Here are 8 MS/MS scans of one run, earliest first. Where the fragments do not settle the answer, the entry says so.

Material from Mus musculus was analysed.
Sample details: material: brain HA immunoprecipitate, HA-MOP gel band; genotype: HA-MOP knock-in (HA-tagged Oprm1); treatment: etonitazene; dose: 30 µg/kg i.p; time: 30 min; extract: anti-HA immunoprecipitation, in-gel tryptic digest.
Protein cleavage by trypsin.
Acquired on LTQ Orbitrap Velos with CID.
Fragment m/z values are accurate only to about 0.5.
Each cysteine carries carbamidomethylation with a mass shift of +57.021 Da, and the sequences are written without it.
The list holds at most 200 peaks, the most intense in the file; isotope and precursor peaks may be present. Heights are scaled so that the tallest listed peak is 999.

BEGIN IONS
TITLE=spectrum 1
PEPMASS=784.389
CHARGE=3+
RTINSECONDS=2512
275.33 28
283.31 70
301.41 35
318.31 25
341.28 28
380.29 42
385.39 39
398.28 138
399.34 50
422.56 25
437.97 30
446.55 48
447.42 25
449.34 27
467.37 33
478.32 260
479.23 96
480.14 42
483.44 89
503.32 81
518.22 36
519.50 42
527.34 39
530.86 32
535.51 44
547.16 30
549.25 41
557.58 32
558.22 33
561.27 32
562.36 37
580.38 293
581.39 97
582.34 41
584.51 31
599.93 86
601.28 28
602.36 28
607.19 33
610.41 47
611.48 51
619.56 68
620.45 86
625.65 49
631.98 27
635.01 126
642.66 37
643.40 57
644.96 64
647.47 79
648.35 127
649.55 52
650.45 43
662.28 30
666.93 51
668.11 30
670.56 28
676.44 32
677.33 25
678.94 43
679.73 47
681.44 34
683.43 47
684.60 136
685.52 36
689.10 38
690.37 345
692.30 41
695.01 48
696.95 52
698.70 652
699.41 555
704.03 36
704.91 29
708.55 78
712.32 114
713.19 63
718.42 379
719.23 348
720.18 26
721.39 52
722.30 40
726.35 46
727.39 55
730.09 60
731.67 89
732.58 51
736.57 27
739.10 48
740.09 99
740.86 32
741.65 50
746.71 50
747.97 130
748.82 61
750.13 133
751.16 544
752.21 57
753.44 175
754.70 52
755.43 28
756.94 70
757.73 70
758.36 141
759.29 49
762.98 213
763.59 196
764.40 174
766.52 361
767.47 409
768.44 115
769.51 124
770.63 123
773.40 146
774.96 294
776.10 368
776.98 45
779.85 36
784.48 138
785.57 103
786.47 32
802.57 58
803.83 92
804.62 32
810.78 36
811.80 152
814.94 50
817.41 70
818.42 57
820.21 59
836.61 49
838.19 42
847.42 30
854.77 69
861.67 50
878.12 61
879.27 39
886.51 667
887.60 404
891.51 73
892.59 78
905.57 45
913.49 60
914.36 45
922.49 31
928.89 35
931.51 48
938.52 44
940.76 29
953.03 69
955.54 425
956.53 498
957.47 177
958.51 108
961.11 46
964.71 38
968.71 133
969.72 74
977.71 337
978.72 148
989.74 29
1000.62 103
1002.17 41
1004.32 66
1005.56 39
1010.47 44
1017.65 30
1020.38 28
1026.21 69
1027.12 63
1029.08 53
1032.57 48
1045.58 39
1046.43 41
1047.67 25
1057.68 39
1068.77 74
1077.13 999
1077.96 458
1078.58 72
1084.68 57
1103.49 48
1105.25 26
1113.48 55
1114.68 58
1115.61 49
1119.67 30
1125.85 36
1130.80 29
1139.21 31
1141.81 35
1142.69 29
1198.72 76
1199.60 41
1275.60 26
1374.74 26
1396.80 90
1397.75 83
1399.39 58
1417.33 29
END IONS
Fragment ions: 398.28 y4, 955.54 y9, 478.32 y9 2+, 886.51 y18 2+, 1077.13 y21 2+ +PQR, 718.42 y21 3+, 751.16 y22 3+ +P, 580.38 b5, 1000.62 b9, 635.01 b13 2+, 1396.80 b14 +Q, 698.70 b14 2+, 811.80 b16 2+ +PQ, 977.71 b19 2+ +GM[Oxidation]Q, 712.32 y7-H2O, 968.71 b19-H2O 2+, 399.34 y4 13C, 581.39 b5 13C, 713.19 y7-H2O 13C, 1397.75 b14 13C
Rank 1: TPPQRPPPQ[Deamidated]GGPGQPQGM[Oxidation]QPPGK
Chance of being right: 35%
Other contenders: TPPQRPPPQGGPGQ[Deamidated]PQGM[Oxidation]QPPGK (35%); TPPQ[Deamidated]RPPPQGGPGQPQGM[Oxidation]QPPGK (15%)
Taxon: Mus musculus

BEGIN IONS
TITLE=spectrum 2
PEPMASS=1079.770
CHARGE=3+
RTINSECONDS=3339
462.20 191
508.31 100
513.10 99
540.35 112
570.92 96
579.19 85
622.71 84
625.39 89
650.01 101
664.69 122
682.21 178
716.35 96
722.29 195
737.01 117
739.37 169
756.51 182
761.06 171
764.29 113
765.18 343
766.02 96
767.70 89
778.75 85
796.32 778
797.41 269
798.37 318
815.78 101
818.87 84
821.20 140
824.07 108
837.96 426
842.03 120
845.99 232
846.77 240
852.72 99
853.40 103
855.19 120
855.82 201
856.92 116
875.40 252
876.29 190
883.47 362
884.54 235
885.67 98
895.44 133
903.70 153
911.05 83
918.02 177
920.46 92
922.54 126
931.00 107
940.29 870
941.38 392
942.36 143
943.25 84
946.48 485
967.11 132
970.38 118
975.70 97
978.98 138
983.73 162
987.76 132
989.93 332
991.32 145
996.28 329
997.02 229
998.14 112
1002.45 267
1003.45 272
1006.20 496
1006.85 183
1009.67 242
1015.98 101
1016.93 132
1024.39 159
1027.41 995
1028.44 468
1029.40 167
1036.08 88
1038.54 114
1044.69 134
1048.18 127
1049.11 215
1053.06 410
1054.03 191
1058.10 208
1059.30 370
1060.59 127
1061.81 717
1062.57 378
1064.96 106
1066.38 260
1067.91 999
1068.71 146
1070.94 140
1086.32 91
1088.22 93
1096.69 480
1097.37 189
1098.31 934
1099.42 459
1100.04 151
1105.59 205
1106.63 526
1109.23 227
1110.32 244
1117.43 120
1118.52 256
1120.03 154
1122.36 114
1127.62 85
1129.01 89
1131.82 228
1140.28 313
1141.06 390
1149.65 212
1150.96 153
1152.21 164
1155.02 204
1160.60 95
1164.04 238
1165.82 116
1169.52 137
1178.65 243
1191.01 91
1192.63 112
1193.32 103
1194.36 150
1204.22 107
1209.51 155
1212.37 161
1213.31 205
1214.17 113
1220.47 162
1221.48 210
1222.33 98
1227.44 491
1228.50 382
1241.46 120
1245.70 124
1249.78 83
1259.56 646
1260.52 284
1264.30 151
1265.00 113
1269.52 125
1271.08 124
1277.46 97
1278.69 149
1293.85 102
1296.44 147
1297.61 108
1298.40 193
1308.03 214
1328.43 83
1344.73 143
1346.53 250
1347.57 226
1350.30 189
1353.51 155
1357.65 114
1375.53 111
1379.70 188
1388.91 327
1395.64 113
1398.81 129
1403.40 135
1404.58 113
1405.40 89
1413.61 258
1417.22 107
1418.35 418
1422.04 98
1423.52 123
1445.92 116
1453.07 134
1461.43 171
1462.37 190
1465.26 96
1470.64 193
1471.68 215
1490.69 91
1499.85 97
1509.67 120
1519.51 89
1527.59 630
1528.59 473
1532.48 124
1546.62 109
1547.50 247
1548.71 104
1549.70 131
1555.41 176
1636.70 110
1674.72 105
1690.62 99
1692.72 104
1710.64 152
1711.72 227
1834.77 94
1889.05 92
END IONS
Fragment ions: 462.20 y6, 625.39 y7 +Y, 682.21 y8 +G, 739.37 y9 +G, 796.32 y10 +G, 883.47 y11 +S, 940.29 y12 +G, 1027.41 y13 +S, 1098.31 y14 +A, 1227.44 y15 +E, 1413.61 y17 +GE, 1470.64 y18 +G, 1527.59 y19 +G, 1690.62 y20 +Y, 845.99 y20 2+, 1834.77 y22 +GS, 918.02 y22 2+, 946.48 y23 2+ +G, 989.93 y24 2+ +S, 1061.81 y25 2+ +E[Methyl], 1118.52 y27 2+ +GG, 1220.47 y29 2+ +GF, 1418.35 y34 2+, 798.37 b11, 855.19 b12 +G, 1002.45 b13 +F, 1059.30 b14 +G, 1259.56 b16 +GE[Methyl], 1346.53 b17 +S, 1403.40 b18 +G, 1547.50 b20 +GS, 1710.64 b21 +Y, 855.82 b21 2+, 1006.20 b25 2+, 1149.65 b28 2+ +EAS, 1221.48 b30 2+ +GS, 1278.69 b32 2+ +GG, 1388.91 b34 2+ +GY, 1417.22 b35 2+ +G, 797.41 y10 13C, 1028.44 y13 13C, 1099.42 y14 13C, 1228.50 y15 13C, 1260.52 b16 13C, 1347.57 b17 13C, 1404.58 b18 13C, 1471.68 y18 13C, 1528.59 y19 13C
Rank 1: GGSGGSHGGGSGFGGE[Methyl]SGGSYGGGEEASGSGGGYGGGSGK
Chance of being right: 85%
Matched intensity: 40%
Taxon: Homo sapiens

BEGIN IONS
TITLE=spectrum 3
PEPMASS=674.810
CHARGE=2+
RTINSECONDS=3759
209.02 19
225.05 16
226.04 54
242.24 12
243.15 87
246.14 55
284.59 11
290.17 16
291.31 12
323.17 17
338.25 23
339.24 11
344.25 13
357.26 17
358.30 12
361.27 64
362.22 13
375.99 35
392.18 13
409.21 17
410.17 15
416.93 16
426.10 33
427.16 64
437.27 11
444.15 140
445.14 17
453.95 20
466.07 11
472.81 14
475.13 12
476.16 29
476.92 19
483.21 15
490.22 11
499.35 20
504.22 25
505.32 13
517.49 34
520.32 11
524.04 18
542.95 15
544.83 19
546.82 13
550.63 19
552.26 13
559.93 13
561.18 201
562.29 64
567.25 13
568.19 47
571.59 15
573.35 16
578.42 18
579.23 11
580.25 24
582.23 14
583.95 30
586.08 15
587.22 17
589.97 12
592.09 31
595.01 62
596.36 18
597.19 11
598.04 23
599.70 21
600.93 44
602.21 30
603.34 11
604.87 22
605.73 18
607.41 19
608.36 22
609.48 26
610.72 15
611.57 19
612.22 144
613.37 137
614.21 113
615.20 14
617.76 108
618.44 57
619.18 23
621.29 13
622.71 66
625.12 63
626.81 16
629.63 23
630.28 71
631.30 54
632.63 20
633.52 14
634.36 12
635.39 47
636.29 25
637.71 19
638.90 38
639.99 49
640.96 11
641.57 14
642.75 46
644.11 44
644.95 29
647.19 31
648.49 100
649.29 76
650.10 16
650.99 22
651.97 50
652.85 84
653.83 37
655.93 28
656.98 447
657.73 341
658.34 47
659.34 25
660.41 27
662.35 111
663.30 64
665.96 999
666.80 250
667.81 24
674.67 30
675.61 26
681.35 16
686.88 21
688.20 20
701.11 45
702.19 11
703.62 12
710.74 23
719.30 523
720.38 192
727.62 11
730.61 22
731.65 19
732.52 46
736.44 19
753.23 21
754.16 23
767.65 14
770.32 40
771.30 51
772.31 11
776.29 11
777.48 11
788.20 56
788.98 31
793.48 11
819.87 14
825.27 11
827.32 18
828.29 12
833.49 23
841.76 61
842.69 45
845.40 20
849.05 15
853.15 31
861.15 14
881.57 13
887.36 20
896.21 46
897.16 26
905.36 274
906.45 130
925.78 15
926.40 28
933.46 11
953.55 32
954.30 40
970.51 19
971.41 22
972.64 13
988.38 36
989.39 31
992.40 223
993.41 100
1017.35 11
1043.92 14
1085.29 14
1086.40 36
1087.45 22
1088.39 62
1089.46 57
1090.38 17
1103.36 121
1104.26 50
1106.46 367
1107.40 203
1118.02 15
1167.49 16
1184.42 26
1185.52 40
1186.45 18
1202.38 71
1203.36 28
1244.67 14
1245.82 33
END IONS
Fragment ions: 246.14 y2 +VK, 361.27 y3 +D, 504.22 y4 +E[Methyl], 561.18 y5 +G, 662.35 y6 +T, 719.30 y7 +G, 905.36 y8 +W, 992.40 y9 +S, 1106.46 y10 +N, 617.76 y11 2+ +Q, 243.15 b2 +NQ, 444.15 b4 +NS, 630.28 b5 +W, 788.20 b7 +GT, 988.38 b9 +GE[Methyl], 1103.36 b10 +D, 1202.38 b11 +V, 226.04 b2-NH3, 426.10 b4-H2O, 427.16 b4-NH3, 612.22 b5-H2O, 770.32 b7-H2O, 771.30 b7-NH3, 971.41 b9-NH3, 1086.40 b10-NH3, 1184.42 b11-H2O, 1185.52 b11-NH3, 602.21 a5, 665.96 parent-H2O 2+, 362.22 y3 13C, 445.14 b4 13C, 562.29 y5 13C, 720.38 y7 13C, 772.31 b7-NH3 13C, 906.45 y8 13C, 993.41 y9 13C, 1087.45 b10-NH3 13C, 1104.26 b10 13C, 1107.40 y10 13C, 1186.45 b11-NH3 13C, 1203.36 b11 13C
Rank 1: NQNSWGTGE[Methyl]DVK
Chance of being right: 90%
Matched intensity: 49%
Taxon: Mus musculus

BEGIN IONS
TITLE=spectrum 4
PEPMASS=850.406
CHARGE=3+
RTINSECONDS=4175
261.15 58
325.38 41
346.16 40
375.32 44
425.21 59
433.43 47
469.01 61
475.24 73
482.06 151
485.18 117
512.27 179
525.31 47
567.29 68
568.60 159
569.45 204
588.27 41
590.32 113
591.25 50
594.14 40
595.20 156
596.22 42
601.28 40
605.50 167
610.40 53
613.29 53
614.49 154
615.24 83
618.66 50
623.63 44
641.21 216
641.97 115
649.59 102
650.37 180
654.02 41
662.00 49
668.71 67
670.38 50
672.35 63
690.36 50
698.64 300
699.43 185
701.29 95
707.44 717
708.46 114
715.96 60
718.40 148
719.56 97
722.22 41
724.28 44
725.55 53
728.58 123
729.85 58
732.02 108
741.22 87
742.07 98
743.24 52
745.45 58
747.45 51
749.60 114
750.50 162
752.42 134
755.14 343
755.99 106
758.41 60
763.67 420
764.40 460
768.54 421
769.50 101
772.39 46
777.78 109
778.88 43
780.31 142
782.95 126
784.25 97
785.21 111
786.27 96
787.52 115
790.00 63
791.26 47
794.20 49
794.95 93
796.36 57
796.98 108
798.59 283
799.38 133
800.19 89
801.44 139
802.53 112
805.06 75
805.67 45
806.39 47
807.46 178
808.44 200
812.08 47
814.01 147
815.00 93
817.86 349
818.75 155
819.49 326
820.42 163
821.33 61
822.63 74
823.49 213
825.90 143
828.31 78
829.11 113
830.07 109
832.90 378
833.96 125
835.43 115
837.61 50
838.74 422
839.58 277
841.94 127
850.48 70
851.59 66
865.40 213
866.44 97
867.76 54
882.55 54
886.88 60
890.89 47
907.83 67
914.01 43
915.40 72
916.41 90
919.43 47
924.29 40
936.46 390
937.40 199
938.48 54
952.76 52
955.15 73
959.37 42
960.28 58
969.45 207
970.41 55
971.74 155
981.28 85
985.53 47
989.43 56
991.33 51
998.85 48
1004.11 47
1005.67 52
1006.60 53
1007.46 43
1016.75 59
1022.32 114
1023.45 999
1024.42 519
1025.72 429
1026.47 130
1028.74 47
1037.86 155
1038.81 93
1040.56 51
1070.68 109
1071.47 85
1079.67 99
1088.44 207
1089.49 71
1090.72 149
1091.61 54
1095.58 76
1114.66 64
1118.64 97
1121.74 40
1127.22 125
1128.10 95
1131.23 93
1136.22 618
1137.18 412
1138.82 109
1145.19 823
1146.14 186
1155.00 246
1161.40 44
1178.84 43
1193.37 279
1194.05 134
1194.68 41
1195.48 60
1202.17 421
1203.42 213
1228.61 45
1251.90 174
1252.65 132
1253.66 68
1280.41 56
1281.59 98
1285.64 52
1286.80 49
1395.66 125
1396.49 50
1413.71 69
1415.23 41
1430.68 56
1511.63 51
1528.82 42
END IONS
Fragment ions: 261.15 y2 +NK, 475.24 y4 +TI, 590.32 y5 +D, 718.40 y6 +Q, 865.40 y7 +M[Oxidation], 936.46 y8 +A, 1023.45 y9 +S, 969.45 y17 2+, 1025.72 y18 2+ +L, 1090.72 y19 2+ +E, 741.22 b6, 614.49 b10 2+, 1413.71 b12 +AD, 707.44 b12 2+, 763.67 b13 2+ +I, 807.46 b14 2+ +S, 916.41 b16 2+ +AM[Oxidation], 1037.86 b18 2+ +QD, 1088.44 b19 2+ +T, 1145.19 b20 2+ +I, 1202.17 b21 2+ +N, 701.29 y6-NH3, 755.14 b13-H2O 2+, 1136.22 b20-H2O 2+ or y10, 591.25 y5 13C, 866.44 y7 13C, 937.40 y8 13C, 1024.42 y9 13C
Rank 1: QLQELEDKQN[Deamidated]ADISAM[Oxidation]QDTINK
Chance of being right: 50%
Other contenders: QLQELEDKQ[Deamidated]NADISAM[Oxidation]QDTINK (25%); Q[Deamidated]LQELEDKQNADISAM[Oxidation]QDTINK (10%); QLQ[Deamidated]ELEDKQNADISAM[Oxidation]QDTINK (5%)
Taxon: Mus musculus

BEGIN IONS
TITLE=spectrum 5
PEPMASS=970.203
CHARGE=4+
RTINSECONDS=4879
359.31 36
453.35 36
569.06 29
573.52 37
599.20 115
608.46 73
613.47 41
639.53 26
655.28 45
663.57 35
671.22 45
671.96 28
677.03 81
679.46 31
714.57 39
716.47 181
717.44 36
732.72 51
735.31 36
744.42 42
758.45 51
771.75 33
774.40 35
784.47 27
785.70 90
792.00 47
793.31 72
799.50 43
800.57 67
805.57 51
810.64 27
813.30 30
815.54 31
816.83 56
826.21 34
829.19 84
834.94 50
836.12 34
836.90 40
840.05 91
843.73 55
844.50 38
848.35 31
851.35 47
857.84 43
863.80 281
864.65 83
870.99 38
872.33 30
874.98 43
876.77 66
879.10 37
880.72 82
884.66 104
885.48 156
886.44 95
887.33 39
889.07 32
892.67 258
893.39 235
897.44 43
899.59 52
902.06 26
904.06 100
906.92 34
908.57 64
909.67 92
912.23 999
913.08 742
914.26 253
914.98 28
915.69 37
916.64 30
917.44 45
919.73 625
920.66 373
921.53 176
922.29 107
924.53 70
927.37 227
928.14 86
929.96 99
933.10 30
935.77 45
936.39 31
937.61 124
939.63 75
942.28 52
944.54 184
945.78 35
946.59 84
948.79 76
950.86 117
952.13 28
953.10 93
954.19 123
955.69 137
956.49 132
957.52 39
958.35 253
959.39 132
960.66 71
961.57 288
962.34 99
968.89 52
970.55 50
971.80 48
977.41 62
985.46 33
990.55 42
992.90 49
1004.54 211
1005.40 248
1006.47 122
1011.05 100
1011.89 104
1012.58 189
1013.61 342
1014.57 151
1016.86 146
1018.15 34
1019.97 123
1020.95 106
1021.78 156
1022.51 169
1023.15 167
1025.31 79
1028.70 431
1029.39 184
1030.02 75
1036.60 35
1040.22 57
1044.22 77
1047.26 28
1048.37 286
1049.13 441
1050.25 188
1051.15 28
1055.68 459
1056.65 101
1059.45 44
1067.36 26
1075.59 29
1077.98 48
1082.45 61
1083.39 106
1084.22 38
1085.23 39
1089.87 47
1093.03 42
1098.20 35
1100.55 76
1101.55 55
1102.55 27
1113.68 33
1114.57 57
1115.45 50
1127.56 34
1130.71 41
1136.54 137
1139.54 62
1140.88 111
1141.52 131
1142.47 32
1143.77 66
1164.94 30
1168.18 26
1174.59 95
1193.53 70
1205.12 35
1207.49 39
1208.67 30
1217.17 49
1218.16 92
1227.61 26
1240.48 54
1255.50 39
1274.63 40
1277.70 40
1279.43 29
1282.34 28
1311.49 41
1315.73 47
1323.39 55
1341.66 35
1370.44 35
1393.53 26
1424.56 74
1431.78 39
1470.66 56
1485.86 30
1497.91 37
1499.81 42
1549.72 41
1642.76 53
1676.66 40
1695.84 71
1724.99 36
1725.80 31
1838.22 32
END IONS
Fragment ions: none made
Rank 1: none found

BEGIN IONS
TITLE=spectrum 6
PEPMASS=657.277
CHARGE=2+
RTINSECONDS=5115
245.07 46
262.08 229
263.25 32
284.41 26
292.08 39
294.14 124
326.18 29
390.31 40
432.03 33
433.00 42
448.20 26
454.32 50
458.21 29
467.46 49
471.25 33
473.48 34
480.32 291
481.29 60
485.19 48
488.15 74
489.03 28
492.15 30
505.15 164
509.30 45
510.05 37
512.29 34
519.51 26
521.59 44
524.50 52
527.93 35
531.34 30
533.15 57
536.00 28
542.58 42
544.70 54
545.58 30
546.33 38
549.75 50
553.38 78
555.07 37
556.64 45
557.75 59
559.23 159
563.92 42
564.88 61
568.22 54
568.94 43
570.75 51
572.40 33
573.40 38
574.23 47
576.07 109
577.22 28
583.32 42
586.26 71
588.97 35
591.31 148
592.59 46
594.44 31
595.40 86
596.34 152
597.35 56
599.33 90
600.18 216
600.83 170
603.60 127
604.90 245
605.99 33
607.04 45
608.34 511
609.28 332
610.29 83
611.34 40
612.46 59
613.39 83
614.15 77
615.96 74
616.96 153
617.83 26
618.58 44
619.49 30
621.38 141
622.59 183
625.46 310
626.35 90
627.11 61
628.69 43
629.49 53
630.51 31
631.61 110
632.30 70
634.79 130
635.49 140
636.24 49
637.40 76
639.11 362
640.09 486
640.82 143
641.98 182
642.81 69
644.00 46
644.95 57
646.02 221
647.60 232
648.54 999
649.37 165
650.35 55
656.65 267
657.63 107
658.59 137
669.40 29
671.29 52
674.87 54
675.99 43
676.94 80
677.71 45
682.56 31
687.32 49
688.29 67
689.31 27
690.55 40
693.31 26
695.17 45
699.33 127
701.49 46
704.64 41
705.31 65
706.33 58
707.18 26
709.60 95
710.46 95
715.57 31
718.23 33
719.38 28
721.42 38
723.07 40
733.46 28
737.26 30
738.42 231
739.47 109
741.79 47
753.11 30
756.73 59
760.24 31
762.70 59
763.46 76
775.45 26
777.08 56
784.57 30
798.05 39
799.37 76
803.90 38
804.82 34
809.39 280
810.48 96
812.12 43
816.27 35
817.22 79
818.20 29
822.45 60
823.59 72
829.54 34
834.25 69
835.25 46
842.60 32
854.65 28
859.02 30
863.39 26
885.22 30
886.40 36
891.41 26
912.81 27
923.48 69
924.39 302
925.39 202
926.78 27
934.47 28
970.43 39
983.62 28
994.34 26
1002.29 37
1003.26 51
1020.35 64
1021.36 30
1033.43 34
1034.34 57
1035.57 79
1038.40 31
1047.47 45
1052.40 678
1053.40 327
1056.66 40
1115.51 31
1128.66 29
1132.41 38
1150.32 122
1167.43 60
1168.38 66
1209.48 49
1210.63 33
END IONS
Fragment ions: 294.14 y2 +FK, 480.32 y3 +W, 738.42 y5 +EE, 809.39 y6 +A, 924.39 y7 +N[Deamidated], 1052.40 y8 +Q, 600.18 y9 2+ +M[Oxidation], 262.08 b2 +NM[Oxidation], 505.15 b4 +QN[Deamidated], 576.07 b5 +A, 705.31 b6 +E, 834.25 b7 +E, 1020.35 b8 +W, 1167.43 b9 +F, 245.07 b2-NH3, 488.15 b4-NH3, 559.23 b5-NH3, 816.27 b7-H2O, 817.22 b7-NH3, 1150.32 b9-NH3, 591.31 y4-H2O or y9-H2O 2+, 648.54 parent-H2O 2+, 481.29 y3 13C, 489.03 b4-NH3 13C, 577.22 b5 13C, 739.47 y5 13C, 810.48 y6 13C, 818.20 b7-NH3 13C, 835.25 b7 13C, 925.39 y7 13C, 1021.36 b8 13C, 1053.40 y8 13C
Rank 1: NM[Oxidation]QN[Deamidated]AEEWFK
Chance of being right: 75%
Other contenders: NM[Oxidation]Q[Deamidated]NAEEWFK (20%)
Taxon: Mus musculus

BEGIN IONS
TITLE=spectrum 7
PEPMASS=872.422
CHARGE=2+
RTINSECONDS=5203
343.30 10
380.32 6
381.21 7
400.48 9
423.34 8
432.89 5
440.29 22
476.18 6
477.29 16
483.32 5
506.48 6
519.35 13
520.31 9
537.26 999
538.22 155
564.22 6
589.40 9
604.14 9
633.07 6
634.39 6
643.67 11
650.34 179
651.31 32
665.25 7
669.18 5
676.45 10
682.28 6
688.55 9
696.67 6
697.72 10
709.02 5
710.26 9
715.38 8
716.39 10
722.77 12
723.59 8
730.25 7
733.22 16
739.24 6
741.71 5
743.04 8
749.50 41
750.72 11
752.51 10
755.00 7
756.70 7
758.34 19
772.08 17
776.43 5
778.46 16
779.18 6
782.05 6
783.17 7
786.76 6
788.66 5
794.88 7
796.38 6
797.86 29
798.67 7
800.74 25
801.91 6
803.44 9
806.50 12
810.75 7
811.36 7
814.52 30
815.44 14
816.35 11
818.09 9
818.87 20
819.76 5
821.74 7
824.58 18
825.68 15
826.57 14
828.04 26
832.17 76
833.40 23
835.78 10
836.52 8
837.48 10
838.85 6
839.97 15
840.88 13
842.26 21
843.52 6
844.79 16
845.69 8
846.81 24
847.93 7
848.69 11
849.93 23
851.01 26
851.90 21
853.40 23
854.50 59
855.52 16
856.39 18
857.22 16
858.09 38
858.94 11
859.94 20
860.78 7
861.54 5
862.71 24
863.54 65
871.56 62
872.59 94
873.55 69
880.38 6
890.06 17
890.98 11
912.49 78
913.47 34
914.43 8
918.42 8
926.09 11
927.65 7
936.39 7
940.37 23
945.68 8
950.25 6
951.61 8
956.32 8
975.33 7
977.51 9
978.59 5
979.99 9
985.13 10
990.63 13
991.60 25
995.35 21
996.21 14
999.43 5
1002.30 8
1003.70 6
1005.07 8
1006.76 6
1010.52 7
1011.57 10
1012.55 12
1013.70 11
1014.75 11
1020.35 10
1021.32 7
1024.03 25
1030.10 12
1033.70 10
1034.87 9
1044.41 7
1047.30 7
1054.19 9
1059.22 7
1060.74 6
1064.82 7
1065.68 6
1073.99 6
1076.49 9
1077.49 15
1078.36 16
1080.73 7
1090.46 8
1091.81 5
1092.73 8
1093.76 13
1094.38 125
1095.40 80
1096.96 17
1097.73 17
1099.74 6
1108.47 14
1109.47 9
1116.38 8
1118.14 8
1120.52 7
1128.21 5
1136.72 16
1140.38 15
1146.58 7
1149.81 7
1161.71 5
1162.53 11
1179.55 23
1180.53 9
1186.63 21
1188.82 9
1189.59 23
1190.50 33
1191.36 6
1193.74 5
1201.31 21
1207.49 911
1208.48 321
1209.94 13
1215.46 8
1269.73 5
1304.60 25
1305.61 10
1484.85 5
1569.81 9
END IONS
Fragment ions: 440.29 y4, 537.26 y5 +P, 650.34 y6 +I, 749.50 y7 +V, 912.49 y8 +Y, 832.17 b7, 995.35 b8 +Y, 1094.38 b9 +V, 1207.49 b10 +I, 1304.60 b11 +P, 1189.59 b10-H2O, 1190.50 b10-NH3, 1179.55 a10, 863.54 parent-H2O 2+, 538.22 y5 13C, 651.31 y6 13C, 913.47 y8 13C, 996.21 b8 13C, 1095.40 b9 13C, 1191.36 b10-NH3 13C, 1208.48 b10 13C, 1305.61 b11 13C
Rank 1: GCEEQEVYVIPPPAR
Chance of being right: 99%
Matched intensity: 60%
Taxon: Mus musculus

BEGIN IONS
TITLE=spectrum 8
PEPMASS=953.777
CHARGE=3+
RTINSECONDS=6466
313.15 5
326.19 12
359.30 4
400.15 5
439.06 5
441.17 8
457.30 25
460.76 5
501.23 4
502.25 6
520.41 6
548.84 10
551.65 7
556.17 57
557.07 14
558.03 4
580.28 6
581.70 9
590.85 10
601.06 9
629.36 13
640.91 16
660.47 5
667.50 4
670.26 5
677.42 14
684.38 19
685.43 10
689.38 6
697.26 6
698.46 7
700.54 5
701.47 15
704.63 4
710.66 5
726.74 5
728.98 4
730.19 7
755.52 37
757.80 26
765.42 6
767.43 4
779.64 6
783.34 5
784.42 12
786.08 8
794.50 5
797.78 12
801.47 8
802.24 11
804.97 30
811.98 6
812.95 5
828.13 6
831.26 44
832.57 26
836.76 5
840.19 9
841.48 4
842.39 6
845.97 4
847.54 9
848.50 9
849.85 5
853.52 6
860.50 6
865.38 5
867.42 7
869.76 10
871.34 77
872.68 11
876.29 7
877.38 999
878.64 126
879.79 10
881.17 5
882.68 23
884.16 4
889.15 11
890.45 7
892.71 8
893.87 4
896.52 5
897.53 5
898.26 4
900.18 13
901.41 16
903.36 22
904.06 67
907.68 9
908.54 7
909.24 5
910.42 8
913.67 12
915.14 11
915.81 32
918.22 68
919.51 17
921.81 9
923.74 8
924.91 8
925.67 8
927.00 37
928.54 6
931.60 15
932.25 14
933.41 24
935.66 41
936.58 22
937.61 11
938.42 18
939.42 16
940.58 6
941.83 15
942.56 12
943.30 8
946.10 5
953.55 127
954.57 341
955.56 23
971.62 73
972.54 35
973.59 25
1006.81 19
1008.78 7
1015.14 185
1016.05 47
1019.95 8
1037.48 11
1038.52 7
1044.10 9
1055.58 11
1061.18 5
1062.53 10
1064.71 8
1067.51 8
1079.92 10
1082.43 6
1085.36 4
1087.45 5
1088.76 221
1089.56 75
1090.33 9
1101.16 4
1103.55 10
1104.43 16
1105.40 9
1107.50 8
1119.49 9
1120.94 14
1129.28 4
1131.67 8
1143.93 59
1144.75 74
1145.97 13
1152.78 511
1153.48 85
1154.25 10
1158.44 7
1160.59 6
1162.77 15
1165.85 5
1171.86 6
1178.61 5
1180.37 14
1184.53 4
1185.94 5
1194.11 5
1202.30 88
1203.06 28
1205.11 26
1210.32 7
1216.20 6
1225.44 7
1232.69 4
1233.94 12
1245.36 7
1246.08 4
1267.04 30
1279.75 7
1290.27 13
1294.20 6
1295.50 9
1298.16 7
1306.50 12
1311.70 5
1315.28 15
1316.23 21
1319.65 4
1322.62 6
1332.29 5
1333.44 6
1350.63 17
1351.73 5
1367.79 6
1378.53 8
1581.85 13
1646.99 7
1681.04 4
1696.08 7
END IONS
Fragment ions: 755.52 y13 2+, 804.97 y14 2+ +V, 878.64 y15 2+ +F, 971.62 y16 2+ +W, 1015.14 y17 2+ +S, 1088.76 y18 2+ +F, 1152.78 y19 2+ +Q, 1202.30 y20 2+ +V, 1267.04 y21 2+ +E, 877.38 y22 3+ +P, 457.30 b4, 556.17 b5 +V, 831.26 b7 +QF, 918.22 b8 +S, 557.07 b5 13C
Rank 1: DDPEVQFSWFVDDVE[Methyl]VHTAQTQPR
Chance of being right: 55%
Other contenders: DDPEVQFSWFVD[Methyl]DVEVHTAQTQPR (15%); DDPEVQFSWFVDD[Methyl]VEVHTAQTQPR (15%)